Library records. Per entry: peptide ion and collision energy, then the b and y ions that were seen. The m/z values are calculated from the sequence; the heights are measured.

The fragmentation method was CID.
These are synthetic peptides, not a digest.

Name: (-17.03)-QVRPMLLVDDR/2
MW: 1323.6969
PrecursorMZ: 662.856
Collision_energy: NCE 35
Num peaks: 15
290.15 49 y2
298.15 1 b5(2+)
367.21 6 b3
405.17 3 y3
479.75 1 y8(2+)
504.24 3 y4
595.30 1 b5
617.33 6 y5
708.39 3 b6
730.41 4 y6
821.47 4 b7
920.54 7 b8
958.50 12 y8
1035.57 100 b9
1150.59 19 b10

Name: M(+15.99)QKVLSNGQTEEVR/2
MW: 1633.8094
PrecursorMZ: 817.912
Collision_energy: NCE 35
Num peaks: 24
274.19 11 y2
276.10 7 b2
403.23 8 y3
404.20 11 b3
503.26 23 b4
532.27 7 y4
552.28 11 b10(2+)
616.35 23 b5
633.32 12 y5
680.36 34 y12(2+)
703.38 5 b6
730.86 3 b13(2+)
744.39 12 y13(2+)
761.38 4 y6
874.45 3 b8
932.44 26 y8
1002.50 8 b9
1019.48 81 y9
1132.56 100 y10
1231.63 50 y11
1232.59 30 b11
1359.72 9 y12
1361.64 8 b12
1460.70 4 b13

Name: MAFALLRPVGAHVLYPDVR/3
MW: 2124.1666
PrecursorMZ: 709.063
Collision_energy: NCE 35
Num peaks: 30
274.19 25 y2
350.15 1 b3
486.27 4 y4
499.77 2 y8(2+)
534.27 2 b5
563.80 2 y10(2+)
564.32 1 b11(2+)
613.34 1 y11(2+)
632.85 25 b12(2+)
647.36 3 b6
649.33 8 y5
661.86 2 y12(2+)
682.39 17 b13(2+)
738.93 25 b14(2+)
739.91 12 y13(2+)
762.41 14 y6
796.46 6 y14(2+)
803.46 4 b7
820.46 25 b15(2+)
853.00 2 y15(2+)
861.48 6 y7
868.99 2 b16(2+)
888.52 4 y16(2+)
900.51 2 b8
926.50 100 b17(2+)
962.05 3 y17(2+)
997.57 5 y18(2+)
998.54 6 y8
999.58 2 b9
1127.64 4 b11

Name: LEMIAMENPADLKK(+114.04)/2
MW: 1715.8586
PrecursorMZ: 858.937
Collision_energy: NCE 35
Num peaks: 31
243.13 3 b2
261.16 14 y1
374.17 22 b3
389.25 32 y2
487.26 8 b4
502.33 47 y3
514.77 1 y8(2+)
558.30 16 b5
580.29 2 y9(2+)
615.81 7 y10(2+)
617.36 20 y4
672.35 14 y11(2+)
688.40 11 y5
689.34 17 b6
728.86 6 b13(2+)
737.87 31 y12(2+)
785.45 100 y6
802.39 34 y13(2+)
818.38 20 b7
899.49 67 y7
932.42 19 b8
1028.54 52 y8
1029.47 23 b9
1100.51 5 b10
1159.58 54 y9
1215.54 23 b11
1230.61 63 y10
1328.62 16 b12
1343.70 9 y11
1456.72 6 b13
1474.74 4 y12

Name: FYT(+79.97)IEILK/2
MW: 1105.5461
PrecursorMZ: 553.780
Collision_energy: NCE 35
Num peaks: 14
260.20 10 y2
311.14 49 b2
373.28 20 y3
398.71 3 y6(2+)
480.25 22 y7(2+)
492.15 35 b3
502.32 59 y4
605.24 3 b4
615.41 45 y5
734.28 5 b5
796.42 100 y6
847.36 4 b6
959.48 15 y7
960.45 14 b7

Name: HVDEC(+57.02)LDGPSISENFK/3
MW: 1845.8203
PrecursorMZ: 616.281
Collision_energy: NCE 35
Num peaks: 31
294.18 4 y2
321.12 3 b5(2+)
369.20 5 y6(2+)
377.66 11 b6(2+)
408.22 7 y3
435.18 7 b7(2+)
461.24 56 y8(2+)
463.69 8 b8(2+)
481.20 8 b4
489.75 44 y9(2+)
512.21 4 b9(2+)
537.27 26 y4
547.26 27 y10(2+)
555.73 7 b10(2+)
603.80 69 y11(2+)
624.30 100 y5
641.23 23 b5
655.79 15 b12(2+)
720.31 4 b13(2+)
737.38 21 y6
748.34 4 y13(2+)
754.32 15 b6
777.33 7 b14(2+)
824.41 8 y7
850.86 12 b15(2+)
869.35 26 b7
921.47 16 y8
926.37 27 b8
978.49 8 y9
1093.52 11 y10
1110.45 1 b10

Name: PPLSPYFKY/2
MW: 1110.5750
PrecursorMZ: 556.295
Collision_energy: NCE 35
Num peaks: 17
182.08 6 y1
308.20 6 b3
310.18 10 y2
359.18 2 y5(2+)
395.23 14 b4
457.24 8 y3
465.76 5 b8(2+)
492.28 1 b5
507.77 44 y8(2+)
620.31 1 y4
655.34 28 b6
717.36 11 y5
802.41 100 b7
804.39 14 y6
917.48 6 y7
930.51 31 b8
1014.53 13 y8

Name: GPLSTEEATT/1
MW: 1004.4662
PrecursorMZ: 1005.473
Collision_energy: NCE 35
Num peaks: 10
421.19 2 y4
456.25 2 b5
550.24 3 y5
585.29 8 b6
651.28 5 y6
714.33 18 b7
738.32 5 y7
785.37 55 b8
851.40 7 y8
886.42 100 b9